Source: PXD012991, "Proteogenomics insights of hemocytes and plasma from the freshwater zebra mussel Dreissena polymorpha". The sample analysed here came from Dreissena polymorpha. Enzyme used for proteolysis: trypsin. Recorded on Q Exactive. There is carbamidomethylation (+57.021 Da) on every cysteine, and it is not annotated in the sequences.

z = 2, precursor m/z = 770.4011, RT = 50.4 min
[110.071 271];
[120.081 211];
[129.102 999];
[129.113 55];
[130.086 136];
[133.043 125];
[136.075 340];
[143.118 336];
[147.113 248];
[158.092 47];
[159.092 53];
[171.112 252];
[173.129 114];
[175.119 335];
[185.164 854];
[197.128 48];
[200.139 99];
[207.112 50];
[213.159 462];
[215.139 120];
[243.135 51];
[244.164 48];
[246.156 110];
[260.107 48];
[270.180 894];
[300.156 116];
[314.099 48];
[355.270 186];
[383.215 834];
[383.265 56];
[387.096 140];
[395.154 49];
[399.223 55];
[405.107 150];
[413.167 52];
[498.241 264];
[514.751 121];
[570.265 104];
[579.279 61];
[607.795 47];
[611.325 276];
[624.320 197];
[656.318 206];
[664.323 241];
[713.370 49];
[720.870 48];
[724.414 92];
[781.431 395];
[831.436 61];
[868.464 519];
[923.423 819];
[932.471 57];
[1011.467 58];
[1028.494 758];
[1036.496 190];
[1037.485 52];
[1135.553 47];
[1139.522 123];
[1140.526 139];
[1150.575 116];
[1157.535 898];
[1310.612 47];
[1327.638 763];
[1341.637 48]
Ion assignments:
- 175.119: y1
- 246.156: y2
- 383.215: y3
- 498.241: y4
- 611.325: y5
- 724.414: y6
- 781.431: y7
- 868.464: y8
- 1028.494: y9
- 514.751: y9(2+)
- 1157.535: y10
- 1327.638: y12
- 664.323: y12(2+)
- 720.870: y13(2+)
- 213.159: b2
- 270.180: b3
- 383.265: b4
- 158.092: y1-NH3
- 1011.467: y9-NH3
- 1139.522: y10-H2O
- 570.265: y10-H2O(2+)
- 1310.612: y12-NH3
- 185.164: a2
- 355.270: a4
- 143.118: int(IG-CO)
- 171.112: int(IG)
- 215.139: int(IE-CO)
- 243.135: int(IE)
- 300.156: int(GIE)
- 399.223: int(GIID)
- 110.071: immonium H
- 129.113: immonium R
- 133.043: immonium C(cam)
- 1140.526: y10-H2O+i
Best match: VIGIECSGIIDHAR
Certainty: 99%
Mods: only the fixed ones
Chemical formula: C65H110N20O21S
Mass error: +0.1 ppm
Matched intensity: 68%
Backbone bonds with an ion: 13 of 13
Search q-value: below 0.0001